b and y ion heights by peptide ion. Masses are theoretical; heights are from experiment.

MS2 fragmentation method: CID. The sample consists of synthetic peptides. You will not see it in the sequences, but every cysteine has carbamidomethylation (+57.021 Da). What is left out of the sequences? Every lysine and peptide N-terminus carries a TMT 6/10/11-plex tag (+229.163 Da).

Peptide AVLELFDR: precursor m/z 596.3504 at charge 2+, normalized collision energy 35
175.119 19 y1
290.146 3 y2
301.207 23 b1
396.716 1 y6²⁺
400.276 27 b2
437.214 4 y3
513.360 24 b3
550.298 64 y4
642.402 85 b4
679.341 9 y5
755.486 53 b5
792.425 24 y6
891.493 26 y7
902.555 20 b6
1017.582 100 b7

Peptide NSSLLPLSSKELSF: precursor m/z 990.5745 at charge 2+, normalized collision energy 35
344.213 6 b1
431.245 4 b2
513.787 2 y7²⁺
518.277 17 b3
631.361 42 b4
675.398 6 y10²⁺
731.940 6 y11²⁺
743.456 12 b10²⁺
744.445 79 b5
775.456 2 y12²⁺
807.977 54 b11²⁺
818.972 4 y13²⁺
841.498 6 b6
852.503 15 y5
864.519 38 b12²⁺
908.035 40 b13²⁺
939.535 21 y6
954.582 23 b7
1026.567 15 y7
1041.614 4 b8
1128.646 4 b9
1139.651 4 y8
1236.704 100 y9
1349.788 19 y10
1462.872 6 y11
1549.904 8 y12
1636.936 10 y13

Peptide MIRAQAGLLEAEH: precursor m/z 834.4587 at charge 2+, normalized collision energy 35
285.119 1 y2
356.156 3 y3
361.211 2 b1
474.295 2 b2
485.199 3 y4
535.821 2 b8²⁺
592.363 7 b9²⁺
598.283 4 y5
630.396 3 b3
656.884 34 b10²⁺
692.403 25 b11²⁺
701.433 4 b4
711.367 1 y6
756.924 100 b12²⁺
768.389 4 y7
900.529 4 b6
957.550 2 b7
1038.521 1 y10
1070.634 8 b8
1183.718 9 b9
1194.623 2 y11
1307.707 2 y12
1312.761 12 b10
1383.798 8 b11
1512.841 28 b12

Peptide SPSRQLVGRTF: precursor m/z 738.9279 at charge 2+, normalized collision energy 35
267.134 3 y2
317.202 22 b1
393.227 9 b5²⁺
410.737 1 y7²⁺
414.255 1 b2
423.235 5 y3
449.769 3 b6²⁺
480.257 11 y4
488.788 4 y8²⁺
499.303 12 b7²⁺
501.287 5 b3
527.814 11 b8²⁺
532.304 5 y9²⁺
579.325 8 y5
580.830 23 y10²⁺
605.865 72 b9²⁺
656.388 100 b10²⁺
657.388 47 b4
692.409 15 y6
785.447 4 b5
820.468 19 y7
898.531 7 b6
976.569 1 y8
997.599 12 b7
1054.621 11 b8
1160.653 7 y10

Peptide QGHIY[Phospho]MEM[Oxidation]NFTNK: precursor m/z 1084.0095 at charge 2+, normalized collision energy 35
358.229 41 b1
376.276 37 y1
415.250 31 b2
490.319 47 y2
552.309 91 b3
564.781 2 y7²⁺
584.757 1 b7²⁺
591.366 50 y3
665.393 100 b4
715.296 1 b9²⁺
738.435 49 y4
808.359 2 y10²⁺
839.354 2 b11²⁺
852.478 52 y5
876.888 5 y11²⁺
896.375 47 b12²⁺
905.399 14 y12²⁺
908.423 43 b5
999.513 34 y6
1039.463 31 b6
1128.556 13 y7
1168.506 52 b7
1259.596 28 y8
1315.541 17 b8
1429.584 20 b9
1502.626 39 y9
1576.653 18 b10
1615.710 28 y10
1677.700 4 b11
1752.769 12 y11
1791.743 23 b12
1809.790 27 y12

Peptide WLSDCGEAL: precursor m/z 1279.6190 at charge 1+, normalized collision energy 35
416.250 11 b1
529.334 19 b2
616.366 12 b3
731.393 85 b4
864.377 3 y8
891.423 17 b5
948.445 13 b6
1077.487 100 b7
1148.524 89 b8

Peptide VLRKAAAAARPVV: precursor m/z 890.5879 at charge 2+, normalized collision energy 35
314.207 1 y3
329.239 4 b1
442.323 2 b2
470.309 2 y4
541.346 6 y5
549.382 4 b6²⁺
584.900 11 b7²⁺
598.424 5 b3
612.383 8 y6
620.419 17 b8²⁺
655.937 15 b9²⁺
669.930 2 y11²⁺
683.420 4 y7
726.472 10 y12²⁺
733.988 100 b10²⁺
754.457 10 y8
782.514 12 b11²⁺
825.494 10 y9
832.048 56 b12²⁺
955.682 1 b4
1026.719 2 b5
1097.756 2 b6
1168.793 4 b7
1182.752 10 y10
1239.830 4 b8
1310.867 6 b9

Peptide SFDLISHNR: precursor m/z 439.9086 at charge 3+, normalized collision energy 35
175.119 2 y1
213.614 9 y3²⁺
257.130 27 y4²⁺
289.162 10 y2
313.672 17 y5²⁺
370.214 50 y6²⁺
426.221 23 y3
427.728 10 y7²⁺
464.271 2 b2
501.262 2 y8²⁺
513.253 100 y4
515.282 13 b7²⁺
572.303 3 b8²⁺
579.298 52 b3
626.337 10 y5
692.382 64 b4
805.466 8 b5
892.498 2 b6

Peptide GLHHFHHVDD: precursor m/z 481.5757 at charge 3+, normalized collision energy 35
249.072 17 y2
337.700 31 b4²⁺
348.140 6 y3
400.276 10 b2
411.235 15 b5²⁺
453.696 54 y7²⁺
522.226 2 y8²⁺
537.335 46 b3
548.294 100 b7²⁺
597.828 69 b8²⁺
622.258 12 y5
655.341 10 b9²⁺
674.394 4 b4
769.326 13 y6
821.462 4 b5

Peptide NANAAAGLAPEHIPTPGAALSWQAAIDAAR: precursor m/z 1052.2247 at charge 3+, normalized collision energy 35
317.193 3 y3
344.213 2 b1
408.222 3 y8²⁺
415.250 4 b2
432.220 2 y4
501.262 1 y9²⁺
529.293 5 b3
544.778 2 y10²⁺
545.304 3 y5
600.330 8 b4
601.320 4 y11²⁺
616.341 5 y6
671.367 11 b5
672.357 5 y13²⁺
673.854 100 b12²⁺
687.378 6 y7
700.868 4 y14²⁺
730.396 69 b13²⁺
742.405 15 b6
749.394 19 y15²⁺
778.923 7 b14²⁺
799.426 25 b7
815.437 10 y8
829.447 15 b15²⁺
848.444 12 y17²⁺
877.973 6 b16²⁺
904.986 14 y18²⁺
906.484 8 b17²⁺
912.510 35 b8
942.002 6 b18²⁺
973.516 16 y19²⁺
977.521 14 b19²⁺
983.547 89 b9
1001.516 14 y9
1034.063 20 b20²⁺
1038.037 5 y20²⁺
1077.579 5 b21²⁺
1080.600 6 b10
1086.563 11 y21²⁺
1088.548 17 y10
1122.082 7 y22²⁺
1170.619 6 b22²⁺
1178.624 3 y23²⁺
1201.632 11 y11
1207.135 4 y24²⁺
1209.642 27 b11
1234.648 4 b23²⁺
1242.653 6 y25²⁺
1270.166 6 b24²⁺
1272.670 8 y12
1278.172 4 y26²⁺
1305.685 7 b25²⁺
1313.690 4 y27²⁺
1343.707 4 y13
1346.701 11 b12
1362.227 5 b26²⁺
1370.712 4 y28²⁺
1400.728 5 y14
1406.230 3 y29²⁺
1419.740 12 b27²⁺
1455.259 5 b28²⁺
1459.786 17 b13
1490.778 7 b29²⁺
1497.781 19 y15
1556.838 1 b14
1598.828 3 y16
1657.886 2 b15
1695.881 94 y17
1808.965 3 y18
1946.024 4 y19

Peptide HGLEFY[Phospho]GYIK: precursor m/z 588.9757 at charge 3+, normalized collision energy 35
326.715 1 y3²⁺
333.692 4 b4²⁺
367.229 2 b1
376.276 76 y1
407.226 14 b5²⁺
424.251 2 b2
476.741 21 y5²⁺
489.360 62 y2
528.741 35 b6²⁺
537.335 8 b3
550.275 32 y6²⁺
557.252 100 b7²⁺
614.796 2 y7²⁺
638.784 62 b8²⁺
652.423 14 y3
666.377 19 b4
695.326 28 b9²⁺
709.445 29 y4
813.446 7 b5
952.474 5 y5
1056.475 1 b6
1113.497 4 b7
1276.560 2 b8

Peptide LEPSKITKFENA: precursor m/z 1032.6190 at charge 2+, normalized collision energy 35
343.254 7 b1
472.297 20 b2
569.350 1 b3
614.389 3 b7²⁺
656.382 3 b4
704.932 3 y8²⁺
748.448 3 y9²⁺
793.018 16 b8²⁺
796.974 54 y10²⁺
837.467 6 y5
861.496 15 y11²⁺
866.552 17 b9²⁺
931.074 53 b10²⁺
938.514 10 y6
988.095 100 b11²⁺
1013.640 6 b5
1051.599 5 y7
1126.724 9 b6
1227.771 4 b7
1408.856 2 y8
1495.888 2 y9
1592.941 27 y10
1721.984 5 y11

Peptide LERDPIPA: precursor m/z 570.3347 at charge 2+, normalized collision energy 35
187.108 48 y2
300.192 2 y3
343.254 6 b1
372.216 100 b4²⁺
397.245 4 y4
399.211 1 y7²⁺
420.742 9 b5²⁺
472.297 13 b2
477.285 71 b6²⁺
512.271 4 y5
525.811 35 b7²⁺
628.398 4 b3
668.373 9 y6
743.425 46 b4
797.415 9 y7
840.478 2 b5
953.562 67 b6

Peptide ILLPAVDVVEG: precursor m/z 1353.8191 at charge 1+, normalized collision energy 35
456.338 32 b2
569.422 95 b3
666.475 4 b4
737.512 23 b5
785.404 13 y8
836.581 37 b6
898.488 5 y9
951.608 100 b7
1011.572 1 y10
1050.676 84 b8
1149.745 84 b9
1278.787 79 b10